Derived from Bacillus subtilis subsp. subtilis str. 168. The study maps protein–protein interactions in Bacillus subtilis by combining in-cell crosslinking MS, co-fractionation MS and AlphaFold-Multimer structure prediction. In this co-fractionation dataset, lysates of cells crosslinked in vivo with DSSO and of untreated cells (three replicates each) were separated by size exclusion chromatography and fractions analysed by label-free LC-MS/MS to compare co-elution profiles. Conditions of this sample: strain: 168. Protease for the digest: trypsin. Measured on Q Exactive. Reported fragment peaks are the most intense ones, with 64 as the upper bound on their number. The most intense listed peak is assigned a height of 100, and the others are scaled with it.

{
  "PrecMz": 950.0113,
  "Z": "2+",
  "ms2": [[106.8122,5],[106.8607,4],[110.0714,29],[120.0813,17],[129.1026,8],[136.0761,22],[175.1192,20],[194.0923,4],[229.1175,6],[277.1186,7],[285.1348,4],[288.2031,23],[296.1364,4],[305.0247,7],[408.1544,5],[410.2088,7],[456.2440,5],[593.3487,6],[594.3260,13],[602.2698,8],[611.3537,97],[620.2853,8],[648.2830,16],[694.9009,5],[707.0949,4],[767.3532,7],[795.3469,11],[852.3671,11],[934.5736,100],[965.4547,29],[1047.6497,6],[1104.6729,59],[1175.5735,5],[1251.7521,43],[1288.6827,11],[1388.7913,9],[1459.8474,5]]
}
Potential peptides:
  EFYAHFGLPLIPPEIR (very strong)
Theoretical neutral mass: 1898.0091 Da
Source protein: DNA polymerase/3'-5' exonuclease PolX (polX, P94544)
Protein positions: 298-313
Protein's organism: Bacillus subtilis
Precursor neutral mass: 1898.008 Da
Residues whose order the peaks leave open: E1-F2, P9-L10, P12-E14
Explained peaks:
* 110.07 = Imm-H
* 120.08 = Imm-F
* 136.08 = Imm-Y
* 175.12 = y1
* 277.12 = b2
* 285.13 = internal HF
* 288.20 = y2
* 593.35 = y5-H2O
* 594.33 = y5-NH3
* 611.35 = y5
* 620.29 = a5
* 648.28 = b5
* 694.90 = y12^2+
* 767.35 = a6
* 795.35 = b6
* 852.37 = b7
* 934.57 = y8
* 965.45 = b8
* 1047.65 = y9
* 1104.67 = y10
* 1175.57 = b10
* 1251.75 = y11
* 1288.68 = b11
* 1388.79 = y12
* 1459.85 = y13